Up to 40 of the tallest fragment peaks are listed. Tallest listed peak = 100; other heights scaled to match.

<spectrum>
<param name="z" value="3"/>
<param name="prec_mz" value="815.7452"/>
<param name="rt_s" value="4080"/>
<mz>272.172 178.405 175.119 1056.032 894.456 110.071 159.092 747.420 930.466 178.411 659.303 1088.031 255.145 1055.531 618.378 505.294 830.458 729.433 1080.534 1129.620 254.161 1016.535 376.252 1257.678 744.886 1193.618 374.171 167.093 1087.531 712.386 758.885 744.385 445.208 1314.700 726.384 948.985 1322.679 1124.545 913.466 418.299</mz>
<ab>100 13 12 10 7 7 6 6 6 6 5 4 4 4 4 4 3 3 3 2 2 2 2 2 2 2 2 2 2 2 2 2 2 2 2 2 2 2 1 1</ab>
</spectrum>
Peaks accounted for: 175.119 [y1 +R] | 272.172 [y2 +P] | 930.466 [y8] | 1124.545 [y10 +GH] | 376.252 [b1 +[+304.2071]-A] | 505.294 [b2 +E] | 618.378 [b3 +L] | 747.420 [b4 +E] | 894.456 [b5 +M[+15.9949]] | 1080.534 [b6 +W] | 1193.618 [b7 +L] | 1087.531 [b16++] | 254.161 [y2-H2O] | 255.145 [y2-NH3] | 830.458 [b5-CH4SO] | 1016.535 [b6-CH4SO] | 1129.620 [b7-CH4SO] | 1257.678 [b8-CH4SO] | 1314.700 [b9-CH4SO] | 374.171 [int(PEF)] | 445.208 [int(PEFA)] | 659.303 [int(PEFAVD)] | 110.071 [imm H] | 159.092 [imm W] | 1088.031 [b16++ iso1]
Best candidate: [+304.2071]-AELEM[+15.9949]WLQGHPEFAVDPR, 99%
Modifications: a TMTpro tag on the N-terminus and oxidation on M5
Formula: C104[13C]7H166N26[15N]2O32S
Calculated mass: 2444.2119 Da
Mass error: +0.8 ppm
Explained intensity: 79%
Protein: Chromodomain-helicase-DNA-binding protein 8 (CHD8, Q9HCK8)
Observed mass: 2444.214 Da
Order not shown by the fragments: G9-H10, P11-D16

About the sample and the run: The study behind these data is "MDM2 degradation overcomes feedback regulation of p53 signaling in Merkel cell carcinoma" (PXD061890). Sample: Homo sapiens. Protease used: trypsin. Instrument and fragmentation method: Orbitrap Fusion Lumos, HCD.